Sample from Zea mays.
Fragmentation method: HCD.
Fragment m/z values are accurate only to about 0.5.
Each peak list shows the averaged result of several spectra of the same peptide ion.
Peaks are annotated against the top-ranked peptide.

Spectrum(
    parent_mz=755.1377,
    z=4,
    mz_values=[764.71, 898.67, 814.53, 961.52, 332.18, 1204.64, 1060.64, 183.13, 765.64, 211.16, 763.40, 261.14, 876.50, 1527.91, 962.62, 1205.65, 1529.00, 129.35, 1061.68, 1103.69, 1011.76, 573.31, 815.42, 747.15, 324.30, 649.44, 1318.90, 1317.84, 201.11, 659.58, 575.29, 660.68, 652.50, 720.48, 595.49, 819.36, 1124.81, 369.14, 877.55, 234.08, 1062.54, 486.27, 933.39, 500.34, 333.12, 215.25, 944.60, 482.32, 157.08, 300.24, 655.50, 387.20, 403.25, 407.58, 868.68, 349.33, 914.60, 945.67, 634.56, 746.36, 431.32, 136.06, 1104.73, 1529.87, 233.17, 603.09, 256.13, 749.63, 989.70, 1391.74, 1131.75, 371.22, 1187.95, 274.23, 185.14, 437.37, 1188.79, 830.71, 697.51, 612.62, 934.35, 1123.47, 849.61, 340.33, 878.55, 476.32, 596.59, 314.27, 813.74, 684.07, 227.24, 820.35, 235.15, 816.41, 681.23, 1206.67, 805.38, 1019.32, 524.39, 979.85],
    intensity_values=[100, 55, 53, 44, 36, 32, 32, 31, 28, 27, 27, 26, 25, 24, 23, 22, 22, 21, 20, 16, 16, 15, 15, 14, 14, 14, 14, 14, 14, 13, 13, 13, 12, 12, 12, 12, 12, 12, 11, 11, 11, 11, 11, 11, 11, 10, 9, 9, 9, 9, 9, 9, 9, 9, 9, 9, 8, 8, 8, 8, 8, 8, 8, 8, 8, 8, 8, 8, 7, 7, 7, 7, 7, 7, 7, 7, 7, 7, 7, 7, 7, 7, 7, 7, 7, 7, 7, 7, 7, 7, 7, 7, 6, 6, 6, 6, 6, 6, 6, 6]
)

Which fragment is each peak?
136.06 Imm-Y, 234.08 y2, 332.18 y3-NH3, 349.33 y3, 486.27 y4, 524.39 b5-NH3, 603.09 y10++, 649.44 y5, 659.58 y11++, 746.36 y6-NH3 or b14++, 763.40 y6, 764.71 y13++, 849.61 y15++, 876.50 y7, 877.55 y7 isotope, 898.67 b17-H2O++, 944.60 b9-NH3, 961.52 b9, 962.62 b9 isotope, 979.85 y17++, 989.70 y8, 1060.64 b10, 1061.68 b10 isotope, 1103.69 y9, 1104.73 y9 isotope, 1204.64 y10, 1205.65 y10 isotope, 1317.84 y11, 1318.90 y11 isotope, 1391.74 b13, 1527.91 y13, 1529.00 y13 isotope

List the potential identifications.
KLPSDASDFVMEAVPLLTNLLNYHDSK
Conf.: very high
Alternatives: none close

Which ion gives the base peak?
mz=764.71; ion=y13++; description=the last 13 residues (PLLTNLLNYHDSK), charge 2+

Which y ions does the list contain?
y2, y3, y4, y5, y6, y7, y8, y9, y10, y11, y13, y15 and y17.

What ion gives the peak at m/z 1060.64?
m/z 1060.64 is identified as b10, representing the first 10 residues (KLPSDASDFV), charge 1+.